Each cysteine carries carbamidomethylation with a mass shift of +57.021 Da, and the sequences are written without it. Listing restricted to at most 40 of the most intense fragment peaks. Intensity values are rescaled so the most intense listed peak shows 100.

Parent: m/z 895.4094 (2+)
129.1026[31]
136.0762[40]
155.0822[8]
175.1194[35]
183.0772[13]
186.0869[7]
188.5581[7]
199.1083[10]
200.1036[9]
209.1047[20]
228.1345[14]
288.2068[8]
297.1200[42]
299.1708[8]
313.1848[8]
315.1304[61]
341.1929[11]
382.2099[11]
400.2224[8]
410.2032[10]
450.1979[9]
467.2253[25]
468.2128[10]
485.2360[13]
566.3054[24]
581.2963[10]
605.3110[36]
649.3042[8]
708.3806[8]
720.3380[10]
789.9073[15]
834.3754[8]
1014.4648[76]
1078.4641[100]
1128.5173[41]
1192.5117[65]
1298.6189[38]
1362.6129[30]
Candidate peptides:
* EANLGINPM[Oxidation]NDGEMIR [high]
PTMs: oxidation on M9 | Elemental formula: C72H120N22O27S2 | Calculated monoisotopic mass: 1788.8135 Da | Precursor mass error: -5.1 ppm | Matched intensity: 76% | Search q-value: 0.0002 | Precursor neutral mass: 1788.804 Da | Order taken from the database: E1-N3, P8-M9, G12-M14
Fragment ions:
129.1026[31] <none>
136.0762[40] <none>
155.0822[8] <none>
175.1194[35] <y1>
183.0772[13] <b2-H2O>
186.0869[7] <AN internal>
188.5581[7] <none>
199.1083[10] <none>
200.1036[9] <none>
209.1047[20] <none>
228.1345[14] <NL internal>
288.2068[8] <y2>
297.1200[42] <b3-H2O>
299.1708[8] <ANL internal>
313.1848[8] <none>
315.1304[61] <b3>
341.1929[11] <none>
382.2099[11] <GINP internal>
400.2224[8] <none>
410.2032[10] <b4-H2O>
450.1979[9] <none>
467.2253[25] <b5-H2O>
468.2128[10] <b5-NH3>
485.2360[13] <b5>
566.3054[24] <none>
581.2963[10] <b6-NH3>
605.3110[36] <y5>
649.3042[8] <none>
708.3806[8] <none>
720.3380[10] <y6>
789.9073[15] <none>
834.3754[8] <y7>
1014.4648[76] <y9-CH4SO>
1078.4641[100] <y9>
1128.5173[41] <y10-CH4SO>
1192.5117[65] <y10>
1298.6189[38] <y12-CH4SO>
1362.6129[30] <y12>

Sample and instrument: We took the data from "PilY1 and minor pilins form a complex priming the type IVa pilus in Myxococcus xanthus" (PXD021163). The sample comes from Myxococcus xanthus DK 1622. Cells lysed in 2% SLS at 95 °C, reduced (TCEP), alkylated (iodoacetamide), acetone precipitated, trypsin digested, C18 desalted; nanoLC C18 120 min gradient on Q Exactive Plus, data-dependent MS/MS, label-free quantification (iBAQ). Sample conditions: strain: DK1622 derivative. Peptides were produced with trypsin as the protease.